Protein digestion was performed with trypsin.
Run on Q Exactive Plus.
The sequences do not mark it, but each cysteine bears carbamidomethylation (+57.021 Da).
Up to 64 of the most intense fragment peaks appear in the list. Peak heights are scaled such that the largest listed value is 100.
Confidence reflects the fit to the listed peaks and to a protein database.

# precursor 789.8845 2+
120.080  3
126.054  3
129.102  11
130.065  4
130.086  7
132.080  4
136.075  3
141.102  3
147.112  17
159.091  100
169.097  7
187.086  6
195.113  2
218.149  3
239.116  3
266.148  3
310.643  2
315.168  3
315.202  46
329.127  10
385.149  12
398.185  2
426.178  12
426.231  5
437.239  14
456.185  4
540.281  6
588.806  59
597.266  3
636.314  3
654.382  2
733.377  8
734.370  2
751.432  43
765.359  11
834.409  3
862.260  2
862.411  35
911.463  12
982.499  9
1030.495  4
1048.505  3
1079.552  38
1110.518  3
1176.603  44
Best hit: DTWPPACPPLEPAK
Confidence: very high
Precursor error: -0.2 ppm; Explained intensity: 82%; Backbone bonds with an ion: 9 of 13; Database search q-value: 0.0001; Precursor neutral mass: 1577.754 Da; Order not shown by the fragments: D1-W3, P9-E11
Identified fragments: y1-H2O (129.102), y1-NH3 (130.086), int PA-CO (141.102), y1 (147.112), imm(W) (159.091), int PA (169.097), int PP (195.113), y2 (218.149), int PPA (266.148), y3 (315.202), int PAC (329.127), b3-H2O (385.149), int PPAC (426.178), y4-H2O (426.231), int PPLE (437.239), y10++ (540.281), y11++ (588.806), b5 (597.266), int PACPPL (636.314), y6 (654.382), y7 (751.432), y8 (911.463), y9 (982.499), y10 (1079.552), y11 (1176.603)